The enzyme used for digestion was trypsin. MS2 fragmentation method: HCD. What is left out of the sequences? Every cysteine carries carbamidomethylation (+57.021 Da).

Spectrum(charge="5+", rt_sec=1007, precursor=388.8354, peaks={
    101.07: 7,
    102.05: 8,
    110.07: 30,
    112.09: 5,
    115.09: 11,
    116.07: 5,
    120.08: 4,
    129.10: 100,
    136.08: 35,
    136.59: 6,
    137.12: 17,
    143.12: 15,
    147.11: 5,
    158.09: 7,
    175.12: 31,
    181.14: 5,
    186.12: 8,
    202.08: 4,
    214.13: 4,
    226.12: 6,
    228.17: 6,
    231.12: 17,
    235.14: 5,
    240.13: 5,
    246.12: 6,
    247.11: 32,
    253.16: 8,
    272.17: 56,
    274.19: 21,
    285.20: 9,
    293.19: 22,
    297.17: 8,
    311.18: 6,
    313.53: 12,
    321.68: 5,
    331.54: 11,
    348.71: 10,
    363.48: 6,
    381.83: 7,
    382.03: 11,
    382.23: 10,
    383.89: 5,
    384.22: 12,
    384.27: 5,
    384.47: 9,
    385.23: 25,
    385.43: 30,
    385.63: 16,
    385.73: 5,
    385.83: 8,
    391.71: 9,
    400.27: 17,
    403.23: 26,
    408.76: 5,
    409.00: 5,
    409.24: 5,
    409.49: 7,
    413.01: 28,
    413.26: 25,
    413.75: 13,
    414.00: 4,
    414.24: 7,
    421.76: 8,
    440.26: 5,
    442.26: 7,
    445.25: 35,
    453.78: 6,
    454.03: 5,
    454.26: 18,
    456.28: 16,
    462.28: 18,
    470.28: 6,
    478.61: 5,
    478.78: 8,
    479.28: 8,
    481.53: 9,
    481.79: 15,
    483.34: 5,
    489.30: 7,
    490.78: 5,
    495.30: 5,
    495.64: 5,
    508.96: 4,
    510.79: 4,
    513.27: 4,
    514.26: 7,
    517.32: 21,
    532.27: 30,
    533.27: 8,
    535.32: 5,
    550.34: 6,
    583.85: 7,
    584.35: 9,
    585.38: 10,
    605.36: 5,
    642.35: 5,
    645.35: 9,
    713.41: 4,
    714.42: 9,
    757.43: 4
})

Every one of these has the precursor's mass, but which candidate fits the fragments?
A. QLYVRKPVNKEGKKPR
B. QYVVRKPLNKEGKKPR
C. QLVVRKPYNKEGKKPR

Option B, QYVVRKPLNKEGKKPR. Matched b and y ions stand at 9 for A, 13 for B and 9 for C.

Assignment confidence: almost certain, 99%
Ion assignments:
- 272.17: y2
- 136.08: Y immonium
- 175.12: y1
- 385.43: prec-17^5
- 385.23: prec-18^5
- 293.19: y5^2
- 517.32: y13^3
- 400.27: y3
- 385.63: prec-17^5 iso1
- 585.38: y5
- 348.71: y6-18^2
- 714.42: y6
- 584.35: y10^2 iso1
- 102.05: E immonium
- 478.78: y8^2
- 421.76: y7^2
- 385.83: prec-17^5 iso2
- 158.09: y1-17
- 101.07: a1
- 583.85: y10^2
- 550.34: y14^3
- 470.28: y8-17^2
- 136.59: y2^2
- 384.27: internal VRK
- 605.36: b10-17^2
- 112.09: R-17 immonium
- 483.34: internal VVRK
- 535.32: y9^2
- 757.43: b6-17